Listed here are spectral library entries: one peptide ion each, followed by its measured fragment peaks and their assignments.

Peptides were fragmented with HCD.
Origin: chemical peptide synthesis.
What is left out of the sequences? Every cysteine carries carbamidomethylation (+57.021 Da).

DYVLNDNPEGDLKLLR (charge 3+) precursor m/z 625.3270
110.071 4
120.081 5
129.102 7
130.086 3
136.076 18 Imm-Y
147.113 3
157.133 1
175.119 10 y1
178.086 1
183.112 3
185.165 10 internal VL-28
191.081 2
199.107 3 internal PE-28
201.123 2
202.082 2 internal ND-28
206.081 2
211.107 2
212.067 2
213.160 4 internal VL
223.108 3
227.102 4 internal PE
228.134 7 internal LN
230.077 14 internal ND
233.092 4
235.144 2
251.102 100 a2
261.086 1 b2-18
261.155 1
279.097 61 b2
282.181 1
288.204 6 y2
321.738 2 y5^2
326.113 5
327.092 3
329.146 1
332.162 2
343.162 6 internal LND
344.119 5 internal NDN
378.165 16 b3
395.157 2
399.153 4 internal PEGD
401.287 12 y3
407.760 2 y7^2
412.182 2
440.177 2
441.247 3
457.205 4 internal LNDN
472.282 2 y8^2
502.799 3
505.243 5
511.803 3 y9-18^2
512.739 2
520.808 41 y9^2
529.382 5 y4
562.271 2
569.318 5 y10-17^2
577.830 13 y10^2
587.788 2
603.984 4
618.325 1
619.791 4
635.344 9 y11^2
640.337 2
642.467 13 y5
669.321 2
675.339 3
683.355 2 y12-18^2
683.853 9 y12-17^2
692.364 18 y12^2
694.341 4
697.851 4
726.340 6
731.391 2
731.877 3
739.904 2 y13-18^2
740.393 6 y13-17^2
748.907 18 y13^2
751.397 2
757.494 4 y6
774.325 2
789.918 1
798.443 4 y14^2
811.939 1
814.515 21 y7
823.423 3
850.466 3
866.507 1
887.414 4
925.545 2 y8-18
943.560 10 y8
1022.597 3 y9-18
1023.587 2 y9-17
1040.610 54 y9
1137.626 3 y10-17
1154.658 6 y10
1209.604 1
1252.665 2 y11-17
1269.671 5 y11
1366.694 2 y12-17
1383.731 3 y12
Assignment confidence: very high, 99%